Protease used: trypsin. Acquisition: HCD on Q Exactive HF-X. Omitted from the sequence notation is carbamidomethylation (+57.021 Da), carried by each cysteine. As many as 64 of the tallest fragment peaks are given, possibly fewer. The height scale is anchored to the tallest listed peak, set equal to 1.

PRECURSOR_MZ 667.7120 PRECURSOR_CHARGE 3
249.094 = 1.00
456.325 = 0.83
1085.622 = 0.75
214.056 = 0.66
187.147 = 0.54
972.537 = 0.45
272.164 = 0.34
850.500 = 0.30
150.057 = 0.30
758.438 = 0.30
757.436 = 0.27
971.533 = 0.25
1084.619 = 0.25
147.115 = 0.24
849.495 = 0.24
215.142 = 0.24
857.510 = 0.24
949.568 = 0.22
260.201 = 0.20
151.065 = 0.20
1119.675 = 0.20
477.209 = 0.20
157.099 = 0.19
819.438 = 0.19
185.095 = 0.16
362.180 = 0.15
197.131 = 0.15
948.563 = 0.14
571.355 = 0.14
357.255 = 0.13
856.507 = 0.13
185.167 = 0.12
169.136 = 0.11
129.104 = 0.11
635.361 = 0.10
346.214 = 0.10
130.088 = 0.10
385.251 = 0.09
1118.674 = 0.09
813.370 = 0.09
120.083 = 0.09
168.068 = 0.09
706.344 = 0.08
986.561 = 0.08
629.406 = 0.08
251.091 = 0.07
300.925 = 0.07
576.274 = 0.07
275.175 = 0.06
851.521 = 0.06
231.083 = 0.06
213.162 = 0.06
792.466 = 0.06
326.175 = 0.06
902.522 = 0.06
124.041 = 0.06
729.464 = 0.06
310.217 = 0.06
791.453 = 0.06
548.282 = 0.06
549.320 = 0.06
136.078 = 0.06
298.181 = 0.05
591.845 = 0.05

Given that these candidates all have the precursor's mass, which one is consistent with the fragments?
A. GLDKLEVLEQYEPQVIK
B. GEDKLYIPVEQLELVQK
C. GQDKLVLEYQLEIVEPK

Answer: B
Looking at matched b and y ions, we get 3 for A, 11 for B and 2 for C.

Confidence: 99%
Marked peaks:
  147.12 y1
  275.18 y2
  729.46 y6
  857.51 y7
  986.56 y8
  1085.62 y9
  591.85 y10^2
  850.50 y14^2
  972.54 y16^2
  706.34 b6
  819.44 b7
  129.10 y1-H2O
  130.09 y1-NH3
  310.22 internal IPV
  326.18 internal PVE
  136.08 imm(Y)
Likely co-fragmented peptide: TLGLVGYGLIAQK [z=2] - b2 215.14, b3 272.16, y6 629.41, y7 792.47, y8 849.50, y9 948.56